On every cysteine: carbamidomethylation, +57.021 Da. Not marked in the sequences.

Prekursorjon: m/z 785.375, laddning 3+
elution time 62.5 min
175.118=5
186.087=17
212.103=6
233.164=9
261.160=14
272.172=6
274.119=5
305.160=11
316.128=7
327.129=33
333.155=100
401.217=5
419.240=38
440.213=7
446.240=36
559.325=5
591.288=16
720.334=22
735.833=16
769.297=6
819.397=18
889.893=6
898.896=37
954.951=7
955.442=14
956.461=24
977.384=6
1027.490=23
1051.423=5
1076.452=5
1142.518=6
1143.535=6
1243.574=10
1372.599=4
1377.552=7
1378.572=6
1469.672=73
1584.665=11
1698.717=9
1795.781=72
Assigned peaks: y1 (175.118); y2 (272.172); y3 (419.240); y5 (591.288); y6 (720.334); y7 (819.397); y8 (956.461); y9 (1027.490); y10 (1142.518); y11 (1243.574); y12 (1372.599); y13 (1469.672); y14 (1584.665); y15 (1698.717); y16 (1795.781); y17++ (954.951); b2 (186.087); b3 (333.155); b4 (446.240); b5 (559.325); y16-NH3++ (889.893); b3-NH3 (316.128); a3 (305.160); int PN (212.103); int FI-CO (233.164); int FI (261.160); int PND (327.129); int IPND (440.213)
Sequence: NAFIIPNDPETDAHVEGDFPR
Match confidence: 99%
Modified residues: none; Calculated monoisotopic mass: 2353.0975 Da; Cleavages seen: 18 of 20; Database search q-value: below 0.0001

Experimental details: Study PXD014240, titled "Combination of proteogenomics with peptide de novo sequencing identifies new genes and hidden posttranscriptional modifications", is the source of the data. organism=Sordaria macrospora. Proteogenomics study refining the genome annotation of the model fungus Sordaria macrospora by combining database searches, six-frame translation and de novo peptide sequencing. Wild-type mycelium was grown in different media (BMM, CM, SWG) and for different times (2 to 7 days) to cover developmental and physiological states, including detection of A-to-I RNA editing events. The proteins were cleaved with trypsin.